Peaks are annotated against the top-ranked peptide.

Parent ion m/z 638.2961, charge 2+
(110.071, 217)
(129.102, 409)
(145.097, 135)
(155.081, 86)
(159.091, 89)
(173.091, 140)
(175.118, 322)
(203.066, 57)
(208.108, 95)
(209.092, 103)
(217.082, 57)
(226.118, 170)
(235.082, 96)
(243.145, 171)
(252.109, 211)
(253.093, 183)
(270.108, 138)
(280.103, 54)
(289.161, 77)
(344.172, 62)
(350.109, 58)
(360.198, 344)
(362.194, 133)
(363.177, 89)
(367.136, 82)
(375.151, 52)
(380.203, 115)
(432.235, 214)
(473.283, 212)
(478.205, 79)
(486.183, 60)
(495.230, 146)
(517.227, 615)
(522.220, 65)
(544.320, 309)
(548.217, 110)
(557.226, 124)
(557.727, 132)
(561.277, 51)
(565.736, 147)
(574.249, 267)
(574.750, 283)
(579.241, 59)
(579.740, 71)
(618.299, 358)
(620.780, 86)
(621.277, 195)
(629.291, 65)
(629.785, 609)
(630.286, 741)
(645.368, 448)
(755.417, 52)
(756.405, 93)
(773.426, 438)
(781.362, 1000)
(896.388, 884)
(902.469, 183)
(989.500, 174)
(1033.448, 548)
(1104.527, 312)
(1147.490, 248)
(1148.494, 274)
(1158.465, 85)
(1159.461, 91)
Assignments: y1 +R (175.12), y3 +AW (432.24), y4 +E (561.28), y5 +G (618.30), y6 +Y (781.36), y7 +D (896.39), y8 +H (1033.45), y8²⁺ (517.23), y9 +N (1147.49), y9²⁺ (574.25), b2 +KN (243.15), b3 +H (380.20), b4 +D (495.23), y2-NH3 (344.17), y9-NH3²⁺ (565.74), b2-NH3 (226.12), b3-H2O (362.19), b3-NH3 (363.18), b4-NH3 (478.21), prec-H2O²⁺ (629.29), prec-NH3²⁺ (629.79), NH internal (252.11), HD internal (253.09), NHD internal (367.14), Imm-H (110.07), Imm-W (159.09), y9²⁺ iso1 (574.75), prec-NH3²⁺ iso1 (630.29), y9 iso1 (1148.49)
What it could be:
  KNHDYGEAWR, 99%
Modifications: none; Elemental formula: C56H78N18O17; Monoisotopic mass: 1274.5792 Da; Precursor error: -1.2 ppm; Cleavages seen: 8 of 9; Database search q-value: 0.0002
Further peaks fit a co-eluting peptide: ATDSEQTAIANR/2 at m/z 638.81, with b2 (173.09), y2 (289.16), y3 (360.20), b4 (375.15), y4 (473.28), y5 (544.32), y6 (645.37), y7 (773.43), y8 (902.47), y9 (989.50), y10 (1104.53)

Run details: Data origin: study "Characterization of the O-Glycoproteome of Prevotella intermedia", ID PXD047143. The sample is from Prevotella intermedia ATCC 25611 = DSM 20706. Recorded for this sample: strain: ATCC 25611. Cleavage enzyme: trypsin. How were the spectra acquired? On Orbitrap Fusion Lumos, using HCD.